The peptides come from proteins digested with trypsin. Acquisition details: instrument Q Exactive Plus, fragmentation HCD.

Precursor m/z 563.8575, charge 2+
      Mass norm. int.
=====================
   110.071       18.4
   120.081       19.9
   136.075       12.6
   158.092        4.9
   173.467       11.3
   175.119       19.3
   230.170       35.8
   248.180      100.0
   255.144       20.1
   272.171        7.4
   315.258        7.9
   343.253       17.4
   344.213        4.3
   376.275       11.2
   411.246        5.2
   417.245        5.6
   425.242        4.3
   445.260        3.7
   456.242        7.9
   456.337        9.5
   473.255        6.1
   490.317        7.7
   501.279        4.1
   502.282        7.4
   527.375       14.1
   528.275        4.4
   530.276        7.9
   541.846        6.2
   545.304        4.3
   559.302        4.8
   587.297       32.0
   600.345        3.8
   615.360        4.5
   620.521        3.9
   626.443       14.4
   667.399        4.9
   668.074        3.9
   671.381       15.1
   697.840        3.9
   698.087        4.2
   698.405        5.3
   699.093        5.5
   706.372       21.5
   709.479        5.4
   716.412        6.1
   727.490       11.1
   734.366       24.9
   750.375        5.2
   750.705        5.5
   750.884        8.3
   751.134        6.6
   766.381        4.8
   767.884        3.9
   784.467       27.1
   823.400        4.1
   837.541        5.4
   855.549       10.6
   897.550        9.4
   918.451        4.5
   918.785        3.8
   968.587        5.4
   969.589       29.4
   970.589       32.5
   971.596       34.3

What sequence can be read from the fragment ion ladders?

The 2+ precursor at m/z 563.8575 corresponds to a neutral mass of 1125.700 Da.

Start at 19.018 (water plus a proton) and follow the y series from the C-terminus:
y1 175.119: +156.101 = R
y2 272.171: +97.052 = P
y4 501.279: +229.108 = a gap that may be Q + T (this step gives no order)
y5 600.345: +99.066 = V
y6 671.381: +71.036 = A
y7 784.467: +113.086 = L/I
From the last y ion to the intact peptide (MH+): 342.24 = L/I with the terminal +229.16

The b-ion series, read from the N-terminus, with a start of 1.007 (one proton):
b1 343.253: +342.246 = L/I with the terminal +229.16
b2 456.337: +113.084 = L/I
b3 527.375: +71.038 = A
b4 626.443: +99.068 = V
b5 727.490: +101.047 = T
b6 855.549: +128.059 = Q
From: last b ion; to: whole peptide (MH+ - H2O); difference: 253.15 = a gap that may be P + R (this step gives no order)

Result: [TMT6plex]-LIAVTQPR, 1125.707 Da (calculated). Telling L from I takes more than these masses.

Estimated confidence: confident
Fragment assignments: 158.09 [y1-NH3], 175.12 [y1], 230.17 [intact tag], 255.14 [y2-NH3], 272.17 [y2], 315.26 [a1], 343.25 [b1], 456.34 [b2], 501.28 [y4], 527.38 [b3], 600.35 [y5], 626.44 [b4], 671.38 [y6], 709.48 [b5-H2O], 727.49 [b5], 784.47 [y7], 837.54 [b6-H2O], 855.55 [b6]